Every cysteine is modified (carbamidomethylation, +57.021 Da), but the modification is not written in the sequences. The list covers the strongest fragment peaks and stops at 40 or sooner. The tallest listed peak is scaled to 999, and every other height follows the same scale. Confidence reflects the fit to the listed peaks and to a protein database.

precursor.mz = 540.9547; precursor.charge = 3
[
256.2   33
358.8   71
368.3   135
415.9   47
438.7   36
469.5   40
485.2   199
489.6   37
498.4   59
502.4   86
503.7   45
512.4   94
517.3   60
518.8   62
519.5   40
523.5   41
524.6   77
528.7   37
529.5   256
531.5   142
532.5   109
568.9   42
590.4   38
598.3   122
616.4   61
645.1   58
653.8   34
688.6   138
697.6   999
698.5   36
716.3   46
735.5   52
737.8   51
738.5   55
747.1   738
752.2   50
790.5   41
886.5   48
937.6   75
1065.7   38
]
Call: KVSQIQSDHLFYR [99%]
PTMs: none; Formula: C73H113N21O21; Calculated mass: 1619.8420 Da; Mass error: +0.2 ppm; Intensity explained: 62%; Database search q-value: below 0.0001; Protein match: Phosphoribosylamine--glycine ligase (purD, P65895); Protein positions: 392-404; Protein's organism: Staphylococcus aureus; Order not fixed by the main ion series: Q4-I5, S7-D8, F11-R13
Peak identities:
m/z 368.3: y5^2+
m/z 469.5: y7^2+
m/z 485.2: y3
m/z 512.4: b9^2+
m/z 568.9: b10^2+
m/z 598.3: y4
m/z 653.8: y10^2+
m/z 688.6: y11-H2O^2+
m/z 697.6: y11^2+
m/z 735.5: y5
m/z 747.1: y12^2+
m/z 886.5: b8
m/z 937.6: y7
m/z 1065.7: y8

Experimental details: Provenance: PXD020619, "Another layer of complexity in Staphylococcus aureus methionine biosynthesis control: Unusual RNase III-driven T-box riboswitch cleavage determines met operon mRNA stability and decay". Sample: Staphylococcus aureus subsp. aureus str. Newman. Sample conditions: strain: Newman; material: cells; medium: chemically defined medium without methionine; treatment: methionine addition after methionine deprivation; dose: 10 mM methionine; time: 240 min after methionine addition; method: Orbitrap Elite, label-free. The peptides result from digestion with trypsin. Method used for fragmentation: CID. Fragment tolerance: 0.5 m/z.